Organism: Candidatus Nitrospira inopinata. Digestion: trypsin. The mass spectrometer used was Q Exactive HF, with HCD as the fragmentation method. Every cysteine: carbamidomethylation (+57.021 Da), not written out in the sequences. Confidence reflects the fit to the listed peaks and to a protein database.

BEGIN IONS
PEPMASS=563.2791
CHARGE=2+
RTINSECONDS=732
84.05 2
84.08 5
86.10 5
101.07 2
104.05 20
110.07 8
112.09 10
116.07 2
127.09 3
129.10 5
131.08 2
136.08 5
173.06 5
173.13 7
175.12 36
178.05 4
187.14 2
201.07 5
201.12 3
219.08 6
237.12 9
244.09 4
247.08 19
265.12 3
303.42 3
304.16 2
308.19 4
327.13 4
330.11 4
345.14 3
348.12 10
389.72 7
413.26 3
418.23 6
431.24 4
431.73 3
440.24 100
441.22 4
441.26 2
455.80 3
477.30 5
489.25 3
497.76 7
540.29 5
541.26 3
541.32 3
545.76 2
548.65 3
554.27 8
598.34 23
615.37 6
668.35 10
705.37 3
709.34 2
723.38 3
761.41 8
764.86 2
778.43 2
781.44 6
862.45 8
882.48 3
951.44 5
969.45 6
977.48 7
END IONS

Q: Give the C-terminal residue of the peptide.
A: R (arginine).

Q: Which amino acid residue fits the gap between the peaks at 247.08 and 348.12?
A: gap=101.04; residue=threonine (T); residue mass=101.05

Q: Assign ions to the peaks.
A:
| m/z | ion |
|---|---|
| 175.12 | y1 |
| 615.37 | y5 |
| 308.19 | y5(2+) |
| 778.43 | y6 |
| 389.72 | y6(2+) |
| 440.24 | y7(2+) |
| 497.76 | y8(2+) |
| 247.08 | b2 |
| 348.12 | b3 |
| 951.44 | b8 |
| 413.26 | y3-17 |
| 541.32 | y4-17 |
| 598.34 | y5-17 |
| 761.41 | y6-17 |
| 862.45 | y7-17 |
| 431.24 | y7-18(2+) |
| 431.73 | y7-17(2+) |
| 977.48 | y8-17 |
| 489.25 | y8-17(2+) |
| 330.11 | b3-18 |
| 219.08 | a2 |
| 554.27 | p-18(2+) |
| 237.12 | int TY-28 |
| 265.12 | int TY |
| 441.26 | int GQVR |
| 84.05 | Imm-Q-17 |
| 101.07 | Imm-Q |
| 104.05 | Imm-M |
| 112.09 | Imm-R-17 |
| 136.08 | Imm-Y |

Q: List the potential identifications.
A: MDTYGQVRR
Assignment confidence: 99%

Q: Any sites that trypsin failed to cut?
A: 1 missed, following R8.